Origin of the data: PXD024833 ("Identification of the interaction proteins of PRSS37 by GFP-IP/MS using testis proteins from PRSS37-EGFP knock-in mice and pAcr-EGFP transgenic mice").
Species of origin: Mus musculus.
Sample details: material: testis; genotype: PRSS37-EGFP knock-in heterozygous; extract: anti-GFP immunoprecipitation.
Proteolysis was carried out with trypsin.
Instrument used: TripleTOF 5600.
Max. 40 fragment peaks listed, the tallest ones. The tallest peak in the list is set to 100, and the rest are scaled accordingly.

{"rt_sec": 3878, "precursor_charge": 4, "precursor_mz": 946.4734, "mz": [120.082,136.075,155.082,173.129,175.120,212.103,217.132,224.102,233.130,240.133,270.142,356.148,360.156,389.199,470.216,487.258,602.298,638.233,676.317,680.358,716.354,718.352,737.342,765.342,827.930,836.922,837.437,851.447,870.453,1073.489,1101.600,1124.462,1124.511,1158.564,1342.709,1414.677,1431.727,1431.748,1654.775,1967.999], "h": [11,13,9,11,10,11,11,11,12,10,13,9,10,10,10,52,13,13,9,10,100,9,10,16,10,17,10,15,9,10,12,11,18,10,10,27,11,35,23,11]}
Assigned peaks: b12++ at 716.35; y4 at 487.26; b12-NH3 at 1414.68; y9 at 1124.51; b15++ at 836.92; y6 at 765.34; b10++ at 602.30; imm Y at 136.08; b18-H2O at 1968.00; b12 at 1431.73; internal PN at 212.10; imm F at 120.08; internal PFD at 360.16; b9-NH3 at 1073.49; b15-H2O++ at 827.93; y4-NH3 at 470.22; b5-NH3 at 718.35; internal PG at 155.08
Candidate sequences: {"RYC[Carbamidomethyl]VRPNSGIIDPGSIVTVSVM[Oxidation]LQPFDYDPNEK": 0.60}
Measured neutral mass: 3781.864 Da